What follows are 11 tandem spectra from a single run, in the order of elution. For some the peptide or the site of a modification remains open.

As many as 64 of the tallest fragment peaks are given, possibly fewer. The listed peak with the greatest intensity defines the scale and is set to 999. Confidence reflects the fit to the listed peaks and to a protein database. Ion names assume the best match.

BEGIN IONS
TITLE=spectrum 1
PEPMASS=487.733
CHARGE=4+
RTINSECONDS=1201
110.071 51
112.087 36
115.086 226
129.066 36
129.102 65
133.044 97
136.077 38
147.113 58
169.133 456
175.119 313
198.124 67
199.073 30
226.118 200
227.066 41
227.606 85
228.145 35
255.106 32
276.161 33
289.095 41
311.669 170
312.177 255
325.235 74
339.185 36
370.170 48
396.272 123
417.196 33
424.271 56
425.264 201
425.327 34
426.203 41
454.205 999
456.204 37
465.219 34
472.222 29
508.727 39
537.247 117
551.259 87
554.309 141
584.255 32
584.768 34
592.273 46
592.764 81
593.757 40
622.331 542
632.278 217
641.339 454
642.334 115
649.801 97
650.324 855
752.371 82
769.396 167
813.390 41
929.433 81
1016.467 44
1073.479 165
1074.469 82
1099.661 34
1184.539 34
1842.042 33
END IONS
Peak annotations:
mz,ion
175.12,y1
312.18,y2
425.26,y3
554.31,y4
641.34,y5
769.40,y6
929.43,y7
465.22,y7++
1016.47,y8
508.73,y8++
1073.48,y9
537.25,y9++
649.80,y11++
227.07,b2
454.21,b4
227.61,b4++
551.26,b5
650.32,b6
752.37,y6-NH3
456.20,y7-H2O++
592.27,y10-H2O++
592.76,y10-NH3++
199.07,a2
622.33,a6
198.12,int PQ-CO
226.12,int PQ
228.15,int AR
289.10,int C[Carbamidomethyl]Q
370.17,int PQGS
424.27,int ARPV
110.07,imm. H
112.09,imm. R-NH3
133.04,imm. C(cam)
Putative peptide: [Glu->pyro-Glu]-EDARPVPQGSC[Carbamidomethyl]QSELHR, leaning, 75%; else other, doubtful, 25%

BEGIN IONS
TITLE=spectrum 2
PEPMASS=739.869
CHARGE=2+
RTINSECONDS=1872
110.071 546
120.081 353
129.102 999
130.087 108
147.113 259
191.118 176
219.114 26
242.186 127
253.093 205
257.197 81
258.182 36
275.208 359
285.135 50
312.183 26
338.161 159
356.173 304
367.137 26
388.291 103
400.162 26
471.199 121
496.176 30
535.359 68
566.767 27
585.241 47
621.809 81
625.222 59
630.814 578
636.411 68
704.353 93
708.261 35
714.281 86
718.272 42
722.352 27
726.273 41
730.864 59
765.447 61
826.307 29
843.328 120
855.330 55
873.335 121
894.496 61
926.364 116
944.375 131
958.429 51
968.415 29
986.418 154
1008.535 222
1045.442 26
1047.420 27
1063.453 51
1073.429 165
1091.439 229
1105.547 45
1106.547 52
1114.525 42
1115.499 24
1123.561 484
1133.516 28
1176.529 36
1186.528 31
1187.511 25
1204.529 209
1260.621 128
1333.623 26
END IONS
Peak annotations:
mz,ion
147.11,y1
275.21,y2
388.29,y3
535.36,y4
636.41,y5
765.45,y6
894.50,y7
1008.54,y8
1123.56,y9
1260.62,y10
630.81,y10++
704.35,y11++
219.11,b2
356.17,b3
471.20,b4
585.24,b5
714.28,b6
843.33,b7
944.38,b8
1091.44,b9
1204.53,b10
129.10,y1-H2O
130.09,y1-NH3
257.20,y2-H2O
258.18,y2-NH3
1105.55,y9-H2O
1106.55,y9-NH3
621.81,y10-H2O++
338.16,b3-H2O
826.31,b7-NH3
926.36,b8-H2O
1073.43,b9-H2O
1186.53,b10-H2O
1187.51,b10-NH3
191.12,a2
1063.45,a9
1176.53,a10
730.86,parent-H2O++
242.19,int LK
253.09,int HD
285.14,int FH
367.14,int HDN
400.16,int FHD
496.18,int HDNE
110.07,imm. H
120.08,imm. F
Putative peptide: AFHDNEETFLKK, confident, 99%
Cleavages seen: 11 of 11
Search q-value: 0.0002

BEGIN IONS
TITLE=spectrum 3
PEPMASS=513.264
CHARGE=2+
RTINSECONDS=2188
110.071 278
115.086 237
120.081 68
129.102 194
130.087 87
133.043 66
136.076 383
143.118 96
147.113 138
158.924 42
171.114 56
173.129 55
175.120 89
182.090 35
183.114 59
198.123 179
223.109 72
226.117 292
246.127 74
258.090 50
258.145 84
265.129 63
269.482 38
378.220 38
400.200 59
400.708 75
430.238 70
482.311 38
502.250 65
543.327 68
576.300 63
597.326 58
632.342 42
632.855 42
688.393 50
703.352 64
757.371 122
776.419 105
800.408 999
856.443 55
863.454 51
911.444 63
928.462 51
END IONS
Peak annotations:
mz,ion
175.12,y1
430.24,y4
543.33,y5
703.35,y6
800.41,y7
400.71,y7++
928.46,y8
226.12,b2
911.44,y8-NH3
198.12,a2
133.04,imm. C(cam)
Putative peptide: PQPC[Carbamidomethyl]LTGPR, confident, 99%
Cleavages seen: 6 of 8
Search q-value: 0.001

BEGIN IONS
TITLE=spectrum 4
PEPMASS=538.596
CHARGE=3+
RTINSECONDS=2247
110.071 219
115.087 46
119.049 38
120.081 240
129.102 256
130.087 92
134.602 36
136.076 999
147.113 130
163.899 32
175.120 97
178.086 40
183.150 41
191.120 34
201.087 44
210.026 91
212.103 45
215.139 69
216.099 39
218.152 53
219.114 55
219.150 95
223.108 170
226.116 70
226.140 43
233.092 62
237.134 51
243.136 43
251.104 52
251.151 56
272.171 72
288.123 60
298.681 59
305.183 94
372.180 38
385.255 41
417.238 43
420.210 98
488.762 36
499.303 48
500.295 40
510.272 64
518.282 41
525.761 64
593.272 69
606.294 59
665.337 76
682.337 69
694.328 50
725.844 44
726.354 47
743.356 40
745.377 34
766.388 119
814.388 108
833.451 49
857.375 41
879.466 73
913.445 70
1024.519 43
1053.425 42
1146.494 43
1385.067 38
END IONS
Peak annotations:
mz,ion
147.11,y1
218.15,y2
305.18,y3
420.21,y4
606.29,y5
743.36,y6
372.18,y6++
814.39,y7
913.45,y8
525.76,y9++
682.34,y12++
251.10,b2
129.10,y1-H2O
130.09,y1-NH3
233.09,b2-H2O
223.11,a2
201.09,int AE
215.14,int EL-CO
237.13,int HV
243.14,int EL
251.15,int LH
288.12,int SAE
110.07,imm. H
136.08,imm. Y
Putative peptide: YSAELHVAHWN[Deamidated]SAK, confident, 99%
Cleavages seen: 10 of 13
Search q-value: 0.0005

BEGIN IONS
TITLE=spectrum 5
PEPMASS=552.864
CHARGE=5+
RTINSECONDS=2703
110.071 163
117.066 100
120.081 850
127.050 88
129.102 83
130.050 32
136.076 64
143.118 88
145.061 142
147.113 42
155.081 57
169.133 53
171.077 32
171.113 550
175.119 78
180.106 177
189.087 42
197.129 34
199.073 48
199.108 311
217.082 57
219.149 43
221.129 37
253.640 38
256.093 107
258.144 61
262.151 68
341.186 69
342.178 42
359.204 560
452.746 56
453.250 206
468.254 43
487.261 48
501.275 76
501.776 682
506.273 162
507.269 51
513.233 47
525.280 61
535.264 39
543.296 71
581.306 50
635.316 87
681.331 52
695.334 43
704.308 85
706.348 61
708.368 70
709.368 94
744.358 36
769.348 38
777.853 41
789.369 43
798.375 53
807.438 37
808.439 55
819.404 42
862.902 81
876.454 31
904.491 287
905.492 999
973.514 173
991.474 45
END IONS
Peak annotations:
mz,ion
175.12,y1
262.15,y2
359.20,y3
180.11,y3++
506.27,y4
253.64,y4++
635.32,y5
706.35,y6
876.45,y8
973.51,y9
487.26,y9++
991.47,y18++
145.06,b2
342.18,y3-NH3
127.05,b2-H2O
256.09,b3-H2O
513.23,b6-H2O
117.07,a2
258.14,int SGI
110.07,imm. H
120.08,imm. F
Putative peptide: GSESGIFTN[Deamidated]TKESSSHHPGIAEFPSR, leaning, 75%; else other, doubtful, 25%

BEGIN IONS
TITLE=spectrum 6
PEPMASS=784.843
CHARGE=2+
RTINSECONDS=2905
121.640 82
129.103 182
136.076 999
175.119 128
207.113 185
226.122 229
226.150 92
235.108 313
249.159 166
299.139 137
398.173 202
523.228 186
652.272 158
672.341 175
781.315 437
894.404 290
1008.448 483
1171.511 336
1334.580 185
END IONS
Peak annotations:
mz,ion
175.12,y1
523.23,y4
652.27,y5
781.32,y6
894.40,y7
1008.45,y8
1171.51,y9
1334.58,y10
235.11,b2
398.17,b3
207.11,a2
136.08,imm. Y
Putative peptide: YAYYNLEESC[Carbamidomethyl]TR, confident, 99%
Cleavages seen: 8 of 11
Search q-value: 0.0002

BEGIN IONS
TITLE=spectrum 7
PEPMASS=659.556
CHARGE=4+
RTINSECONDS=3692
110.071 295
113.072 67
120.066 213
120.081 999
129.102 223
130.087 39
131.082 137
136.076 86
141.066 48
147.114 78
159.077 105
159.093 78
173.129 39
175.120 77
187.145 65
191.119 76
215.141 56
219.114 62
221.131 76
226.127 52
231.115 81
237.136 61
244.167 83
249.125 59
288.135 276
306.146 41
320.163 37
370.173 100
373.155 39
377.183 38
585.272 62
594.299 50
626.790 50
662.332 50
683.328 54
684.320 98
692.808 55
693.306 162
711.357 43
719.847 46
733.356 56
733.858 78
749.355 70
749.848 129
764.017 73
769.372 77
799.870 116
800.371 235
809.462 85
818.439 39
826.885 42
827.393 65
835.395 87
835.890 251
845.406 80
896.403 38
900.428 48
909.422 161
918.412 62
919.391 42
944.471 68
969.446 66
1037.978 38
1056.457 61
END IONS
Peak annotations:
mz,ion
120.07,y1
845.41,b6
944.47,b7
594.30,b9++
969.45,b15++
1037.98,b16++
827.39,b6-H2O
288.14,a2
110.07,imm. H
120.08,imm. F
159.09,imm. W
Putative peptide: WERPFEVKDTEEEDFHVDQVT, fairly confident, 85%; else other, doubtful, 15%
Cleavages seen: 6 of 20
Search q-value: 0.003

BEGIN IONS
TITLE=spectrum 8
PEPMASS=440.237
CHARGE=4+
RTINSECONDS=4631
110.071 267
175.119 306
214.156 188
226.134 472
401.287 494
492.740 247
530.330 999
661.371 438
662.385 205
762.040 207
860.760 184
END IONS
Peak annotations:
mz,ion
175.12,y1
401.29,y3
530.33,y4
661.37,y5
492.74,b9++
110.07,imm. H
Putative peptide: KDSHSLTTNIMEILR, fairly confident, 90%
Cleavages seen: 5 of 14
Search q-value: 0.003

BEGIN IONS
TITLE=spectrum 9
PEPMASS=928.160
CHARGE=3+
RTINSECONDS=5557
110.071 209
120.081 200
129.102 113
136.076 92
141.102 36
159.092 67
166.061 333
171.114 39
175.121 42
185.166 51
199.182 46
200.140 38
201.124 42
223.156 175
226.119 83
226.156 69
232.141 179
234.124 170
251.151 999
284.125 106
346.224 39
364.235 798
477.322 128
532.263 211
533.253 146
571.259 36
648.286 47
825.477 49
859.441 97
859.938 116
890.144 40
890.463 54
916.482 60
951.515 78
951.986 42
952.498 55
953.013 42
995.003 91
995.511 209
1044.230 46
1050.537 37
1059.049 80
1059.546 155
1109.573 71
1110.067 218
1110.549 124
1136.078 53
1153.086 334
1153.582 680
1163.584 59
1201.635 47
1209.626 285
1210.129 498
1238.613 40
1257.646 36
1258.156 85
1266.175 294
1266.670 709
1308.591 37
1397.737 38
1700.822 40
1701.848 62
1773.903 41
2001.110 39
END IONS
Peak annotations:
mz,ion
175.12,y1
232.14,y2
533.25,y4
648.29,y5
859.94,y14++
916.48,y15++
951.99,y16++
995.51,y17++
1059.55,y18++
1110.07,y19++
1153.58,y20++
1210.13,y21++
1266.67,y22++
890.46,y23+++
251.15,b2
364.24,b3
477.32,b4
951.52,b9
1700.82,y14-H2O
1701.85,y14-NH3
1050.54,y18-H2O++
1201.64,y21-NH3++
1257.65,y22-H2O++
1258.16,y22-NH3++
346.22,b3-H2O
1209.63,b21-H2O++
223.16,a2
201.12,int IS
110.07,imm. H
136.08,imm. Y
159.09,imm. W
Putative peptide: IHLISTQSAIPYALRVELEDWN[Deamidated]GR, fairly confident, 95%
Cleavages seen: 14 of 23
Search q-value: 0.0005

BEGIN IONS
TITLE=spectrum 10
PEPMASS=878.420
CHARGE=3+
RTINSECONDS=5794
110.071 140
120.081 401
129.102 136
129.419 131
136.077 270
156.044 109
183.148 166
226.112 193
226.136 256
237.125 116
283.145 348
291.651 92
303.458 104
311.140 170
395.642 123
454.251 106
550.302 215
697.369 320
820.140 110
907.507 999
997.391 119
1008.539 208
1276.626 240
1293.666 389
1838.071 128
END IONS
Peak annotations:
mz,ion
550.30,y4
697.37,y5
907.51,y7
454.25,y7++
1293.67,y11
311.14,b2
1276.63,y11-NH3
283.15,a2
120.08,imm. F
136.08,imm. Y
Putative peptide: FYTEDGNWDLVGNNTPIFFIRD, fairly confident, 90%
Cleavages seen: 5 of 21
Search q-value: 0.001

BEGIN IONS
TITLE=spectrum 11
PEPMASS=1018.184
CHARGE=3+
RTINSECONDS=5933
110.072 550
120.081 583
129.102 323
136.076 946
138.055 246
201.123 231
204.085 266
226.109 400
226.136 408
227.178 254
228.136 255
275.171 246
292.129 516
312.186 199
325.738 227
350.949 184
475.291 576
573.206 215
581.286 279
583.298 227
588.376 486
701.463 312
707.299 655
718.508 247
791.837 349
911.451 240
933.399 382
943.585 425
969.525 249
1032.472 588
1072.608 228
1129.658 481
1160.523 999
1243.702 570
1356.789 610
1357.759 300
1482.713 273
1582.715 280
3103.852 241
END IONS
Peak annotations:
mz,ion
275.17,y2
475.29,y4
588.38,y5
701.46,y6
943.59,y8
1072.61,y9
1129.66,y10
1243.70,y11
1356.79,y12
707.30,b5
933.40,b7
1032.47,b8
1160.52,b9
1582.72,b12
791.84,b12++
129.10,y1-H2O
201.12,int LS
227.18,int IL
228.14,int VQ
292.13,int QY
136.08,imm. Y
Putative peptide: EERYEPEVQYQMILNGEEIILSLQK at M+1, confident, 98%
Cleavages seen: 14 of 24
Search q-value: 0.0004

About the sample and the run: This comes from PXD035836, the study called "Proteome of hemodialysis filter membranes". The material is from Homo sapiens. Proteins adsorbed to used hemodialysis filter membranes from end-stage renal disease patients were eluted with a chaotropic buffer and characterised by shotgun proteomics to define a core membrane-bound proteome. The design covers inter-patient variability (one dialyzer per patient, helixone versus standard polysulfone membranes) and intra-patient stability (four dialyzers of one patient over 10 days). Recorded for this sample: material: hemodialysis membrane eluate; clinical group: end stage renal disease; treatment: hemodialysis; extract: chaotropic buffer elution; time: day 5; method: Orbitrap Exploris 480 with FAIMS. enzyme=trypsin. Fragmented using HCD.